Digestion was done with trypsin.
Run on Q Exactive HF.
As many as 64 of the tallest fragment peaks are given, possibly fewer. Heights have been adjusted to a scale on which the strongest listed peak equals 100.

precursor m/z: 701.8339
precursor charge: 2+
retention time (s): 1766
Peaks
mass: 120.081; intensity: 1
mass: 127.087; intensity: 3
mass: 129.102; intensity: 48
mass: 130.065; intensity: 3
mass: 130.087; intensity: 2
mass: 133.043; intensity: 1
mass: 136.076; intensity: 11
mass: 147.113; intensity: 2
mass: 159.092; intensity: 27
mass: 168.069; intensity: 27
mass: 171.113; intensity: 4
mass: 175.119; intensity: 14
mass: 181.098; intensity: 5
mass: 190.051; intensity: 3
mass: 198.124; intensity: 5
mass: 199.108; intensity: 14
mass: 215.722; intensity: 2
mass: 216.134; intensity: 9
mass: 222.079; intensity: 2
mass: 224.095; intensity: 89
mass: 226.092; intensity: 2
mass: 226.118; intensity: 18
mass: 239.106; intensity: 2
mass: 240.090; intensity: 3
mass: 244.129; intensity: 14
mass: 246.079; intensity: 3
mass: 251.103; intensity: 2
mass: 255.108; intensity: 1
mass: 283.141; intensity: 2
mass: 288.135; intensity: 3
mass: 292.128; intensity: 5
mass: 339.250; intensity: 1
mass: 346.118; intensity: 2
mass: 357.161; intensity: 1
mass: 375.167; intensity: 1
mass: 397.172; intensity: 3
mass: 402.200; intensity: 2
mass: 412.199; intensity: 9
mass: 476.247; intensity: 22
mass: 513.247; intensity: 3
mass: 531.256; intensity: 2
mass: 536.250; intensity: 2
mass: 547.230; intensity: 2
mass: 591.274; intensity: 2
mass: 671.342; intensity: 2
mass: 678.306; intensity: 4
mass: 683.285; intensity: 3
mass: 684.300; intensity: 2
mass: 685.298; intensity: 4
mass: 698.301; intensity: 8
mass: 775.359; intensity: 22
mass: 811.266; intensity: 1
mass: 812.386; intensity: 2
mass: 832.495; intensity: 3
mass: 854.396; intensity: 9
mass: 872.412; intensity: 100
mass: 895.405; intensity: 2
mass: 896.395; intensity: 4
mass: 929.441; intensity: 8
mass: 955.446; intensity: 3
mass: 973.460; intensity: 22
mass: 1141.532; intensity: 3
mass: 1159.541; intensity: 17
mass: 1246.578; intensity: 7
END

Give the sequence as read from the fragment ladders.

Precursor at m/z 701.8339 and 2+, hence neutral mass 1401.653 Da.

y ions: C-terminus first, starting mass water plus a proton (19.018):
y1 175.119: +156.101 = R
y ion 476.247: +301.128 = an unresolved gap
y ion 591.274: +115.027 = D
y ion 678.306: +87.032 = S
y ion 775.359: +97.053 = P
y ion 872.412: +97.053 = P
y ion 973.460: +101.048 = T
y ion 1159.541: +186.081 = W
y ion 1246.578: +87.037 = S
Difference between MH+ and the last y ion: 156.08 = V with the terminal +57.02

For the b series, read from the N-terminus and start from a proton (1.007):
b2 244.129: +243.122 = a gap that could be D + K, or R + S
b4 531.256: +287.127 = a gap that could be M + R, or T + W

Reading, N- to C-terminus: [+57.0215]-VSWTPPSD(301.128 Da)R (unresolved stretches are given as masses).

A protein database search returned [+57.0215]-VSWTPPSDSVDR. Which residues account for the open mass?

SVD accounts for the 301.128 gap (calc. 301.127).
Whole peptide: calculated 1401.652 Da, measured 1401.653.

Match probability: 85%
Labelled peaks:
129.102 a1
159.092 immonium W
171.113 int TP-CO
175.119 y1
181.098 int TP-H2O
199.108 int TP
216.134 a2
226.118 b2-H2O
244.129 b2
288.135 int WT
375.167 int SWT
397.172 int PPSD
412.199 b3-H2O
476.247 y4
513.247 b4-H2O
531.256 b4
591.274 y5
678.306 y6
775.359 y7
854.396 y8-H2O
872.412 y8
955.446 y9-H2O
973.460 y9
1141.532 y10-H2O
1159.541 y10
1246.578 y11